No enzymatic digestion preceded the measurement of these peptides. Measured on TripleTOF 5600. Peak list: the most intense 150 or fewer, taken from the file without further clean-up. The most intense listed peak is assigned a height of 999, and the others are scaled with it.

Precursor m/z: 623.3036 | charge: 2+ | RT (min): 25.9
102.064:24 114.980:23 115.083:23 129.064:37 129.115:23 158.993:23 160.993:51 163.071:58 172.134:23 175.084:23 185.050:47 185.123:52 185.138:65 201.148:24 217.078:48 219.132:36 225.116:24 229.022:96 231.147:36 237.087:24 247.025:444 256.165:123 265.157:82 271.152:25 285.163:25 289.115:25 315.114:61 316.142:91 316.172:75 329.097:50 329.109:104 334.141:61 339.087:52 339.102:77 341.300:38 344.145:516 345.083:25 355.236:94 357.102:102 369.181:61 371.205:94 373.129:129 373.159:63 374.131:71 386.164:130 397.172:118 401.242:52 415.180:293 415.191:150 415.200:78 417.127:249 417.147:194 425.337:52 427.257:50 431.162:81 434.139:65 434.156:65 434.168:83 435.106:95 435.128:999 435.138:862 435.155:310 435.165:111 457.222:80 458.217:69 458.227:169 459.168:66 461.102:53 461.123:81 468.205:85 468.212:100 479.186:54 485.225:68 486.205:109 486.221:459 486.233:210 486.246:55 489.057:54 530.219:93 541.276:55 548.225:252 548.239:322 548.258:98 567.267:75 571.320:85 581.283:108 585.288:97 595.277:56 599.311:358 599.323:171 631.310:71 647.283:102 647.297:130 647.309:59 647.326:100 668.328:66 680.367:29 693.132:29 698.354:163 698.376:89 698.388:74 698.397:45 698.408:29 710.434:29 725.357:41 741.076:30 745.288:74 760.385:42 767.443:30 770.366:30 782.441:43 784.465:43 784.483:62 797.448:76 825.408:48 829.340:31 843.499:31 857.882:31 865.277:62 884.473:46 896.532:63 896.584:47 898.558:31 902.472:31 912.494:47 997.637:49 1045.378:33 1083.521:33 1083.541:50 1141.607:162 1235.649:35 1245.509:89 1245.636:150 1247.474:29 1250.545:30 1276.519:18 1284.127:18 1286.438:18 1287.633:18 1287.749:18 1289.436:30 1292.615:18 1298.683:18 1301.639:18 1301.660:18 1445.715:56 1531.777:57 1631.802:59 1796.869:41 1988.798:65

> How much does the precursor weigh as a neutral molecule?
M = (m/z − 1.00728) × 2 = 1244.593 Da.

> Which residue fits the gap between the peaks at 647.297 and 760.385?
The step is 113.088; leucine or isoleucine (L/I) has residue mass 113.084 and matches it.

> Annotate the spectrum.
y2 = 163.071, y4 = 334.141, y6 = 548.225, y7 = 647.297, y8 = 760.385, y10 = 902.472, b3 = 344.145, b4 = 415.180, b5 = 486.221, b6 = 599.311, b7 = 698.376, b8 = 797.448, b11 = 1083.541, y5-18 = 431.162, y6-18 = 530.219, b4-18 = 397.172, b5-18 = 468.212, b6-18 = 581.283, b7-18 = 680.367, a5 = 458.227, internal-IAA = 256.165, internal-AALV = 355.236, internal-DNGS = 374.131, internal-LVVD = 427.257

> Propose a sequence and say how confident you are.
- DDIAALVVDNGSG | 0.99

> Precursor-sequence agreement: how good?
Compared with the calculated m/z (623.3015), the error amounts to +3.4 ppm.